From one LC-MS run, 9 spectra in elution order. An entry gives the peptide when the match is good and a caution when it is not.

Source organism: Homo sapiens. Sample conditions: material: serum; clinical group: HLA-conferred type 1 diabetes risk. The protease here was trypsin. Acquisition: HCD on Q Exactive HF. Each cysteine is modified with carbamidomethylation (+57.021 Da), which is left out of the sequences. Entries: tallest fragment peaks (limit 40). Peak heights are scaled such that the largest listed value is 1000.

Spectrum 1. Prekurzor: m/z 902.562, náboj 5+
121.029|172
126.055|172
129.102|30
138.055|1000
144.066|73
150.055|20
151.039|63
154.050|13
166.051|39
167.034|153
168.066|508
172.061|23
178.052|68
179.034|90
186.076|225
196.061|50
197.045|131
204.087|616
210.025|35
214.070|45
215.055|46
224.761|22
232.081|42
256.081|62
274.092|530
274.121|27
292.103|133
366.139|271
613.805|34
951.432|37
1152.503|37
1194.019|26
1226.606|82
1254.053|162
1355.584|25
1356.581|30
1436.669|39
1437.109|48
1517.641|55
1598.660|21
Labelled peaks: no assignments
First choice: no confident match

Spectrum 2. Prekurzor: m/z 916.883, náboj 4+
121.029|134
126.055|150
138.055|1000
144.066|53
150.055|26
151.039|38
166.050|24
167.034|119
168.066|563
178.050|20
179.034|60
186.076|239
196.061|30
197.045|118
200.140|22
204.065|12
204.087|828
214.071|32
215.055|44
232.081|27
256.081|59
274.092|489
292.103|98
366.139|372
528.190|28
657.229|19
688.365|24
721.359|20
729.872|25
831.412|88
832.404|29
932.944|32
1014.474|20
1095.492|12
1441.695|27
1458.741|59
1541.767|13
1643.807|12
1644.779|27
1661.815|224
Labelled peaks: no assignments
First choice: no peptide assigned

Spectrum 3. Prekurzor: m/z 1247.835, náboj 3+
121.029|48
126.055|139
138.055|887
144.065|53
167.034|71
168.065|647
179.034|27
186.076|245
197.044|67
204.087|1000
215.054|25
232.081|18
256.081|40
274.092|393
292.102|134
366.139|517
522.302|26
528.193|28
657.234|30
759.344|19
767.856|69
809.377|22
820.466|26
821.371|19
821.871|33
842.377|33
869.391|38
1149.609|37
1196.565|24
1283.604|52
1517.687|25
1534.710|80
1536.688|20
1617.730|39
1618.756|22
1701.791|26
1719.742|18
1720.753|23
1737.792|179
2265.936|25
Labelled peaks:
  522.302 y4
  820.466 y7
  1196.565 y10
  1283.604 y11
  138.055 HexNAc fragment oxonium
  144.065 HexNAc fragment oxonium
  168.065 HexNAc-2H2O oxonium
  186.076 HexNAc-H2O oxonium
  204.087 HexNAc oxonium
  274.092 NeuAc-H2O oxonium
  292.102 NeuAc oxonium
  366.139 HexHexNAc oxonium
  528.193 Hex2HexNAc oxonium
  657.234 HexHexNAcNeuAc oxonium
  767.856 Y0²⁺
  869.391 Y1²⁺
  1534.710 Y0
  1737.792 Y1
First choice: N(HexNAc4Hex5NeuAc2)HSCSEGQISIFR with an M+2 precursor
Est. probability: 90%
Monoisotopic mass: 3738.4719 Da
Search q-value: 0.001

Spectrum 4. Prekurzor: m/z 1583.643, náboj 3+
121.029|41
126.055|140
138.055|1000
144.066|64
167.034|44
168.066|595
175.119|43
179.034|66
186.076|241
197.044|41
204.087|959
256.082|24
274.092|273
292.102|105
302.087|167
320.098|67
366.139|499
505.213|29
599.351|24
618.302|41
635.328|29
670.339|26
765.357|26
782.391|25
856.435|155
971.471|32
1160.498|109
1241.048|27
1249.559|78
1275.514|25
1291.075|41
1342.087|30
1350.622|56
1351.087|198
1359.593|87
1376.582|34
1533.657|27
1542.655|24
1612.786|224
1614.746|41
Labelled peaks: no assignments
First choice: no peptide assigned

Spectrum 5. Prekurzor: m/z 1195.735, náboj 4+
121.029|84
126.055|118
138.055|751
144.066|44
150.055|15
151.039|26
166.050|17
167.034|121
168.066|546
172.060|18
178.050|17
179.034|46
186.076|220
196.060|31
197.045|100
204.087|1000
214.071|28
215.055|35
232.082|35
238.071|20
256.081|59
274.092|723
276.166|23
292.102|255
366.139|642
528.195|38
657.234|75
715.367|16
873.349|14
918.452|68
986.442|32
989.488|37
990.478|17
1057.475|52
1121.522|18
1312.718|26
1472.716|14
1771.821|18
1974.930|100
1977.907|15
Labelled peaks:
  276.166 y2
  715.367 y6
  873.349 b7
  986.442 b8
  1057.475 b9
  138.055 HexNAc fragment oxonium
  144.066 HexNAc fragment oxonium
  168.066 HexNAc-2H2O oxonium
  186.076 HexNAc-H2O oxonium
  204.087 HexNAc oxonium
  274.092 NeuAc-H2O oxonium
  292.102 NeuAc oxonium
  366.139 HexHexNAc oxonium
  528.195 Hex2HexNAc oxonium
  657.234 HexHexNAcNeuAc oxonium
  1771.821 Y0
  1974.930 Y1
First choice: VCQDCPLLAPLNDTR with an N-glycan of about 3008 Da, composition not settled
Est. probability: 90%

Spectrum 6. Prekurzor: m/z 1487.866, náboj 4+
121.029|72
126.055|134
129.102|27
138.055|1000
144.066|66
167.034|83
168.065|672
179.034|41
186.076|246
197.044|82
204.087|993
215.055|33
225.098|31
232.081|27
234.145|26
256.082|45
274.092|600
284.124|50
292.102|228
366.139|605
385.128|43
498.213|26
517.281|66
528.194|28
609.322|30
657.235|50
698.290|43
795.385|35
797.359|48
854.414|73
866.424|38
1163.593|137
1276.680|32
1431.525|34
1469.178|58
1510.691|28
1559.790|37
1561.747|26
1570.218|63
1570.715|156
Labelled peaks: no assignments
First choice: no reliable match

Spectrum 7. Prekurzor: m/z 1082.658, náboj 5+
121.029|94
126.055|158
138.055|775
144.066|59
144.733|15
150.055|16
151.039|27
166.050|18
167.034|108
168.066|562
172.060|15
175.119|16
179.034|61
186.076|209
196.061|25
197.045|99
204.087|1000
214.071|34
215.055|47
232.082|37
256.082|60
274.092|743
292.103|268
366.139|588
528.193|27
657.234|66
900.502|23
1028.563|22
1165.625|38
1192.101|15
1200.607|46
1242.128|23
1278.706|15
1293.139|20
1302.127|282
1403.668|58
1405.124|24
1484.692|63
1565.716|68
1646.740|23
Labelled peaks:
  175.119 y1
  900.502 y7
  1028.563 y8
  1165.625 y9
  1278.706 y10
  138.055 HexNAc fragment oxonium
  144.066 HexNAc fragment oxonium
  168.066 HexNAc-2H2O oxonium
  186.076 HexNAc-H2O oxonium
  204.087 HexNAc oxonium
  274.092 NeuAc-H2O oxonium
  292.103 NeuAc oxonium
  366.139 HexHexNAc oxonium
  528.193 Hex2HexNAc oxonium
  657.234 HexHexNAcNeuAc oxonium
  1200.607 Y0²⁺
  1302.127 Y1²⁺
  1403.668 Y2²⁺
  1484.692 Y3²⁺
  1565.716 Y4²⁺
  1646.740 Y5²⁺
First choice: FN(HexNAc5Hex6Fuc1NeuAc3)LTETSEAEIHQSFQHLLR with an M+2 precursor
Est. probability: 90%
Monoisotopic mass: 5406.2449 Da
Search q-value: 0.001

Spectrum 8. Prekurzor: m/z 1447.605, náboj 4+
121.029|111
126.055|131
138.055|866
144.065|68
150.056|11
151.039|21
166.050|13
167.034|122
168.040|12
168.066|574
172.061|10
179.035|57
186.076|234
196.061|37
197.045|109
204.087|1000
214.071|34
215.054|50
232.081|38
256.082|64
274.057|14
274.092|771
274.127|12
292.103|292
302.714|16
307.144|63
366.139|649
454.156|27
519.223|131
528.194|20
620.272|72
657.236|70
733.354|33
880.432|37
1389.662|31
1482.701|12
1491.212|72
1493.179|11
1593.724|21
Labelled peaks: no assignments
First choice: none found

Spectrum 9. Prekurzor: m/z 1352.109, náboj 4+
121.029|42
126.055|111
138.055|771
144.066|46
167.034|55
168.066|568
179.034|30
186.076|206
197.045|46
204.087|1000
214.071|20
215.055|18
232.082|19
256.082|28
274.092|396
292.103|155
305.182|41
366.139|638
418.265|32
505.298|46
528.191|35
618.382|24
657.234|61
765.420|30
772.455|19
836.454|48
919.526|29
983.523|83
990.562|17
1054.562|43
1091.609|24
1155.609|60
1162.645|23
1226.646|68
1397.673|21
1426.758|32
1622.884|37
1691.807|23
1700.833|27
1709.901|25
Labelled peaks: no assignments
First choice: not identified